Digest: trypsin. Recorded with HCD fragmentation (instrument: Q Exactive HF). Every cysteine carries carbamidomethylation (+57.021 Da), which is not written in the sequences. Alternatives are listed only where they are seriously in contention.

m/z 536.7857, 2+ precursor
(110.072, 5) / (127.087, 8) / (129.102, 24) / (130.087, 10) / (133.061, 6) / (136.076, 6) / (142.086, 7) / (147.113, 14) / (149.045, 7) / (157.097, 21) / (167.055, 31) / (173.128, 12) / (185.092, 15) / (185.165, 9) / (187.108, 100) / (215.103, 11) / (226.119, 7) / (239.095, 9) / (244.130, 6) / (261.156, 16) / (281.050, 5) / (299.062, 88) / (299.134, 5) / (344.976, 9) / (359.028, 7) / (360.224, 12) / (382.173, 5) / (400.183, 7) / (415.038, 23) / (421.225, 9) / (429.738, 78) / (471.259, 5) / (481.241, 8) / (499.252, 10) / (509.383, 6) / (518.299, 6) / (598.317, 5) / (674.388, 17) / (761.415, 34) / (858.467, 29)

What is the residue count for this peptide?
Its length is 10 residues.

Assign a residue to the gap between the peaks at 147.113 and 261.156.
The two peaks differ by 114.043; this matches asparagine (N), residue mass 114.043.

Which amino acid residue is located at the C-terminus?
Lysine, symbol K.

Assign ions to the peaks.
147.113  y1+ +K
261.156  y2+ +N
360.224  y3+ +V
674.388  y6+ +NTV
761.415  y7+ +S
858.467  y8+ +P
429.738  y8++
215.103  b2+ +DV
129.102  y1-H2O+
130.087  y1-NH3+
244.130  y2-NH3+
421.225  y8-NH3++
187.108  a2+
157.097  int(PS-CO)
185.092  int(PS)
299.134  int(PSN)
400.183  int(PSNT)
499.252  int(PSNTV)
598.317  int(PSNTVV)

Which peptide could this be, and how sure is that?
DVPSNTVVNK
Reliability: 99%

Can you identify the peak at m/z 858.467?
m/z 858.467: y8+, the last 8 residues (PSNTVVNK), charge 1+.

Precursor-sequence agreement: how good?
Using the theoretical m/z of 536.7853, one obtains an error of +0.8 ppm.

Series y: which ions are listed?
y1, y2, y3, y6, y7 and y8.